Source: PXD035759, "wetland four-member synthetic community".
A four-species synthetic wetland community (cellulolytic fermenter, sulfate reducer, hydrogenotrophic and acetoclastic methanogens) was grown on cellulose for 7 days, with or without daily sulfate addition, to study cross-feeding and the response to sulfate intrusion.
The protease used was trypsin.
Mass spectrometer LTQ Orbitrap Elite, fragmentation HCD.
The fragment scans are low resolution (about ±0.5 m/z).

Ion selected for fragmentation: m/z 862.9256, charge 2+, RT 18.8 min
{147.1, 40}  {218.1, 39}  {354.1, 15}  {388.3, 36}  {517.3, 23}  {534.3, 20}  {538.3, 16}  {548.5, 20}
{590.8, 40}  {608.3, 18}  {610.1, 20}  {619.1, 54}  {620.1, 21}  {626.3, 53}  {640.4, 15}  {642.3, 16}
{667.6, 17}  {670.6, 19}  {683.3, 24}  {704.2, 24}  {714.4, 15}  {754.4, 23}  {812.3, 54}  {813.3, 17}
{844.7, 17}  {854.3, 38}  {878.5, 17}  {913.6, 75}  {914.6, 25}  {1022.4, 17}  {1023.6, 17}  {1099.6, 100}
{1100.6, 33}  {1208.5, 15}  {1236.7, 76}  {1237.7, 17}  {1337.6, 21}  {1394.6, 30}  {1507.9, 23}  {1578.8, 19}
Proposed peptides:
1. AGSSSVHGEPLGEEGLAK (0.99)
Mods: none
Chemical formula: C72H117N21O28
Calculated monoisotopic mass: 1723.8377 Da
Matched intensity: 74%
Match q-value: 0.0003
Protein match: Transketolase (Ccel_3415, B8I1R8)
Species: Ruminiclostridium cellulolyticum
Precursor neutral mass: 1723.837 Da
Residues the ladder does not order: A1-V6, P10-L11, G12-E13
Matched peaks:
{147.1, 40}(y1)  {218.1, 39}(y2)  {354.1, 15}(unknown)  {388.3, 36}(y4)  {517.3, 23}(y5)  {534.3, 20}(unknown)  {538.3, 16}(unknown)  {548.5, 20}(unknown)
{590.8, 40}(unknown)  {608.3, 18}(b7-18)  {610.1, 20}(unknown)  {619.1, 54}(y12(2+))  {620.1, 21}(unknown)  {626.3, 53}(b7)  {640.4, 15}(unknown)  {642.3, 16}(unknown)
{667.6, 17}(unknown)  {670.6, 19}(unknown)  {683.3, 24}(b8)  {704.2, 24}(unknown)  {714.4, 15}(unknown)  {754.4, 23}(b16(2+))  {812.3, 54}(b9)  {813.3, 17}(b9 13C)
{844.7, 17}(unknown)  {854.3, 38}(parent-18(2+))  {878.5, 17}(unknown)  {913.6, 75}(y9)  {914.6, 25}(y9 13C)  {1022.4, 17}(b11)  {1023.6, 17}(unknown)  {1099.6, 100}(y11)
{1100.6, 33}(y11 13C)  {1208.5, 15}(b13)  {1236.7, 76}(y12)  {1237.7, 17}(y12 13C)  {1337.6, 21}(b14)  {1394.6, 30}(b15)  {1507.9, 23}(b16)  {1578.8, 19}(b17)